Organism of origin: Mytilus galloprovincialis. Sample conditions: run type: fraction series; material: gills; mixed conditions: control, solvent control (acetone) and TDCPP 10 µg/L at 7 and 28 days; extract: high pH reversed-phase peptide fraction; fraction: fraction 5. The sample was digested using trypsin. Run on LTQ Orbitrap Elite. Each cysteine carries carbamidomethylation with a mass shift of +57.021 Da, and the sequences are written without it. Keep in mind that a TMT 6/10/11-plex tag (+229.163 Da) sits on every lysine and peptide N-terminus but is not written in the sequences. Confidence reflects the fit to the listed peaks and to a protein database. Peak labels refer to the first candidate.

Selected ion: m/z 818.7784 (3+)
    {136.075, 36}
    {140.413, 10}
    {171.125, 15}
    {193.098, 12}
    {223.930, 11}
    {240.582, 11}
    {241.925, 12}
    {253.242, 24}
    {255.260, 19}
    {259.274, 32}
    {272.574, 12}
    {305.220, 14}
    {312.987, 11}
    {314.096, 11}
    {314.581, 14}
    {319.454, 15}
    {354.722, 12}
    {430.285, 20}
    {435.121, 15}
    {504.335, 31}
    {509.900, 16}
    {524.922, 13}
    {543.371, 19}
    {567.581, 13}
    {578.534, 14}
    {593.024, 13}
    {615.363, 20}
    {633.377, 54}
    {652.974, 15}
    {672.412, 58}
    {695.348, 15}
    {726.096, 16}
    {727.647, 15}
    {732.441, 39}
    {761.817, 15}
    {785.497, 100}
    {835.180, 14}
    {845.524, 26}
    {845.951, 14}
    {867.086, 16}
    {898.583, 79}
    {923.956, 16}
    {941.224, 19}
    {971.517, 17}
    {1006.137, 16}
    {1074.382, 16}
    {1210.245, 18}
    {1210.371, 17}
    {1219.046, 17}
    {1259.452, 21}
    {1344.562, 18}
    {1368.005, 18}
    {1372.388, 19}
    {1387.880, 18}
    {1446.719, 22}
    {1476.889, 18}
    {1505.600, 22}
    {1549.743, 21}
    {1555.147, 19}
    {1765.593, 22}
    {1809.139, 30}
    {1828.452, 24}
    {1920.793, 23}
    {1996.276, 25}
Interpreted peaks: 504.34 [y2 +QK], 633.38 [y3 +E], 732.44 [y4 +V], 845.52 [y5 +L], 430.29 [b2 +SI], 543.37 [b3 +L], 672.41 [b4 +E], 785.50 [b5 +L], 898.58 [b6 +L], 1446.72 [b11], 615.36 [y3-H2O], 136.08 [imm. Y]
Leading candidate: SILELLCDESGYLVEQK 0.99
Molecular formula: C103[13C]8H182N22[15N]2O35S; Backbone bonds with an ion: 10 of 16; Source protein: Dynein regulatry complex protein 1 (MGAL_10B004609, A0A8B6DGU4); Residues: 495-511; Precursor neutral mass: 2453.313 Da